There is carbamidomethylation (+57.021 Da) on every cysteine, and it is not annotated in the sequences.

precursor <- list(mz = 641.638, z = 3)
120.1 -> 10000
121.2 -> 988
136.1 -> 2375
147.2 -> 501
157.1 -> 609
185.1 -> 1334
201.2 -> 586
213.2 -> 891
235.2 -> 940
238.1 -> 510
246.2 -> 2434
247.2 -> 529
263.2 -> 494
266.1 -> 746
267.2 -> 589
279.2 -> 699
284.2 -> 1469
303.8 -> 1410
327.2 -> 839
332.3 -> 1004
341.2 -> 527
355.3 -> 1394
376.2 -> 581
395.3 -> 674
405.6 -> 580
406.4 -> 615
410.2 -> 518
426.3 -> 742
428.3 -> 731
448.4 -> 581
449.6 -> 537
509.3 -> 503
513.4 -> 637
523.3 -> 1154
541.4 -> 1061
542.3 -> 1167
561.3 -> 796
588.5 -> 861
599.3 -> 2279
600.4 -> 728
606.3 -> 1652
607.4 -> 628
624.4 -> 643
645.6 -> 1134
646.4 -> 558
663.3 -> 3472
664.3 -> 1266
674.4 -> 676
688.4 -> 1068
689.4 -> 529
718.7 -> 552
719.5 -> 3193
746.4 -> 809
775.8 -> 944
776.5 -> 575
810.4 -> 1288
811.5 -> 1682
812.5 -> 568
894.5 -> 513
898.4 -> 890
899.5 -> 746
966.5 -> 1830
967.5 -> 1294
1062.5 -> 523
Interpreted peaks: 147.2 = y1+; 395.3 = y3+; 509.3 = y4+; 606.3 = y5+; 303.8 = y5++; 663.3 = y6+; 332.3 = y6++; 810.4 = y7+; 185.1 = b2+; 284.2 = b3+; 341.2 = b4+; 428.3 = b5+; 541.4 = b6+; 688.4 = b7+; 426.3 = b8++; 966.5 = b9+; 811.5 = y14-H2O++; 266.1 = b3-H2O+; 410.2 = b5-H2O+; 523.3 = b6-H2O+; 157.1 = a2+; 120.1 = imm(F); 136.1 = imm(Y); 607.4 = y5+ 13C; 664.3 = y6+ 13C; 689.4 = b7+ 13C; 967.5 = b9+ 13C
Best match: SPVGSIFYDFFGPNTM(+15.99)K - favoured; SPVGSLFYDFFGPNTM(+15.99)K - outside chance
Mass alone cannot separate the I and L versions.

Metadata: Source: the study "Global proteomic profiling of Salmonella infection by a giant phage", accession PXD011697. The proteins had been digested by trypsin. MS used: Orbitrap Fusion Lumos. Low-resolution MS/MS; allow 0.5 m/z on fragment masses.